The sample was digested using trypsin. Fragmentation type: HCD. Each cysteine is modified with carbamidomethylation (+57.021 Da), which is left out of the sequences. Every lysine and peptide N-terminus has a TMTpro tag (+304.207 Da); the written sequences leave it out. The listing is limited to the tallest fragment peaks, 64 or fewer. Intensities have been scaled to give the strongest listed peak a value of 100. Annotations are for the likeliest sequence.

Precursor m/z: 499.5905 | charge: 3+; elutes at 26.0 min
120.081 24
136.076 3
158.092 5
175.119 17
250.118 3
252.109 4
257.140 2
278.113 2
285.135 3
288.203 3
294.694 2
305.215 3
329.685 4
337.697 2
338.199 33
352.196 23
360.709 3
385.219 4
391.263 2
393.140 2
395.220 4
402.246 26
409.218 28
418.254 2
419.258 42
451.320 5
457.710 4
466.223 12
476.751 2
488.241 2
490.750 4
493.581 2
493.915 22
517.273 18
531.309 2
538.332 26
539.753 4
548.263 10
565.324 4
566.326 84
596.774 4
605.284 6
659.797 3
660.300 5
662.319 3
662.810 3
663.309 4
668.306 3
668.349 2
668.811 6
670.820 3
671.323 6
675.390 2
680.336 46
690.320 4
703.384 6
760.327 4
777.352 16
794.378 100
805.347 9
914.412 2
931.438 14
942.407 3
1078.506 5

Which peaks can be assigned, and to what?
175.119 y1 +R
288.203 y2 +L
402.246 y3 +N
517.273 y4 +D
680.336 y5 +Y
794.378 y6 +N
931.438 y7 +H
466.223 y7++
1078.506 y8 +F
539.753 y8++
419.258 b1 +N
566.326 b2 +F
703.384 b3 +H
352.196 b3++
409.218 b4++ +N
490.750 b5++ +Y
548.263 b6++ +D
605.284 b7++ +N
158.092 y1-NH3
385.219 y3-NH3
663.309 y5-NH3
777.352 y6-NH3
914.412 y7-NH3
457.710 y7-NH3++
596.774 b7-NH3++
391.263 a1
538.332 a2
675.390 a3
493.915 p-NH3+++
250.118 int NY-CO
252.109 int HN
257.140 int FH-CO
278.113 int NY
285.135 int FH
393.140 int NYD
120.081 immonium F
136.076 immonium Y
305.215 tag ion

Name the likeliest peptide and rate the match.
NFHNYDNLR, near certain

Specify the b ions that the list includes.
b1, b2, b3, b4, b5, b6 and b7.

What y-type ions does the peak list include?
y1, y2, y3, y4, y5, y6, y7 and y8.

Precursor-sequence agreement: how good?
Compared with the calculated m/z (499.5904), the error amounts to +0.3 ppm.